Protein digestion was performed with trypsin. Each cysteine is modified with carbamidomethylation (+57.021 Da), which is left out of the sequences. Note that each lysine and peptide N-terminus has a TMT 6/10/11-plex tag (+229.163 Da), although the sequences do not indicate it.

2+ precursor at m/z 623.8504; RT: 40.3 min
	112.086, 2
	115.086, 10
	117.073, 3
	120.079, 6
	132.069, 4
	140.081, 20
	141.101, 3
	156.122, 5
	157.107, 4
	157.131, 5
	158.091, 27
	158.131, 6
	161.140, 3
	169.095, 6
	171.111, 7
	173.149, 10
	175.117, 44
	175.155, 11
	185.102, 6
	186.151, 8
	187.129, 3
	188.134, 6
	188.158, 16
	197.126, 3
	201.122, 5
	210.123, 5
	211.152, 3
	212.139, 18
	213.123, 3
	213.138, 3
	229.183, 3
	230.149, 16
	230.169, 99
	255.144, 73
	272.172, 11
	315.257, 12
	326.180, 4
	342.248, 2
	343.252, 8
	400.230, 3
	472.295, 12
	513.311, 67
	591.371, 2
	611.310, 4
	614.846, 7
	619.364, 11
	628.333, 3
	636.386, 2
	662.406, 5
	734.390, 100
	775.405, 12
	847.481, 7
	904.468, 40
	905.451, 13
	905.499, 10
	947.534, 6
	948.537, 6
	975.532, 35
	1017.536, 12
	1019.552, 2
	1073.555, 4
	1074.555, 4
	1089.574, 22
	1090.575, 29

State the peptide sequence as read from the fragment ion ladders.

Taking the precursor at m/z 623.8504 with its charge of 2+, we get a neutral mass of 1245.686 Da.

y series read C-terminus first; origin at water plus a proton (19.018):
y1 175.117: +156.099 = R
y2 272.172: +97.055 = P
y? 400.230: +128.058 = a mass that would fit Q, or A + G
y? 513.311: +113.081 = L/I
y? 628.333: +115.022 = D
y? 775.405: +147.072 = F
MH+ exceeds the last y ion by 471.29, corresponding to a mass that would fit E + L/I, after taking off the terminal +229.16

b ions in order from the N-terminus, measured from a proton (1.007):
b1 343.252: +342.245 = L/I with the terminal +229.16
b2 472.295: +129.043 = E
b3 619.364: +147.069 = F
b4 734.390: +115.026 = D
b5 847.481: +113.091 = L/I
b? 975.532: +128.051 = a mass that would fit Q, or A + G
Going from the last b ion to the whole peptide (MH+ minus water): 253.15 = a mass that would fit P + R

The steps fix LEFDL[gap 128.051]PR, where a mass stands for residues that they leave open. L is written for L/I.

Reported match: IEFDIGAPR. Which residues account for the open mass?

- GA: calculated 128.059, observed 128.051
The whole peptide comes to 1245.692 Da, against 1245.686 measured.

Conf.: secure
Peak annotations:
734.390 → b4
230.169 → cleaved tag
255.144 → y2-17
513.311 → y5
175.117 → y1
975.532 → b7
158.091 → y1-17
472.295 → b2
775.405 → y7
315.257 → a1
272.172 → y2
619.364 → b3
343.252 → b1
171.111 → internal IG
614.846 → parent-18^2+
847.481 → b5
169.095 → internal AP
120.079 → imm F
948.537 → a7 isotope
947.534 → a7
157.107 → y1-18
326.180 → y3-17
611.310 → y6-17
400.230 → y4
141.101 → internal AP-28
628.333 → y6
112.086 → imm R-17
591.371 → a3